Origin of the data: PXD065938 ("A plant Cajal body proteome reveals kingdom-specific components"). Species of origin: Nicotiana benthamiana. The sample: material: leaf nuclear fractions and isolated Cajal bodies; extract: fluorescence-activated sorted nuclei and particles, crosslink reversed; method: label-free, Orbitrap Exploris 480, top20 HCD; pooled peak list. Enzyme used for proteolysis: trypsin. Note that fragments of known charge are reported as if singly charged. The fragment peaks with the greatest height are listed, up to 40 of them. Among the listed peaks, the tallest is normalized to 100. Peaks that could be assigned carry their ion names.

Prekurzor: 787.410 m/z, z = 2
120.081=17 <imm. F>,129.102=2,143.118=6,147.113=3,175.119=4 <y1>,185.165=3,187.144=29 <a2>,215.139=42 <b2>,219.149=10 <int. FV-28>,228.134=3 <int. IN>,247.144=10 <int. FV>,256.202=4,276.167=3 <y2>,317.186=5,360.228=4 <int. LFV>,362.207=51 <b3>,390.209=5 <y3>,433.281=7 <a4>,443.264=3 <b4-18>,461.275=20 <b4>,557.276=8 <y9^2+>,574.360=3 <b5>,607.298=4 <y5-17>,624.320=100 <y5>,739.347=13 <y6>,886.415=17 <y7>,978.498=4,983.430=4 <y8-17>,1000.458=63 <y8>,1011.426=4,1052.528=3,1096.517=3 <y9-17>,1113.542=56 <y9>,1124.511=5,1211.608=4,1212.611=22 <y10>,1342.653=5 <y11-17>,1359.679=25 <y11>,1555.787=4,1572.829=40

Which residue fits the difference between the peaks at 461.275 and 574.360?
Spacing 113.085 -> leucine or isoleucine (L/I), residue mass 113.084.

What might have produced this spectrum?
TLFVINFDPHNTR, high, 99%

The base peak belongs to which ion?
The signal at m/z 624.320 is annotated y5: the last 5 residues (PHNTR), charge 1+.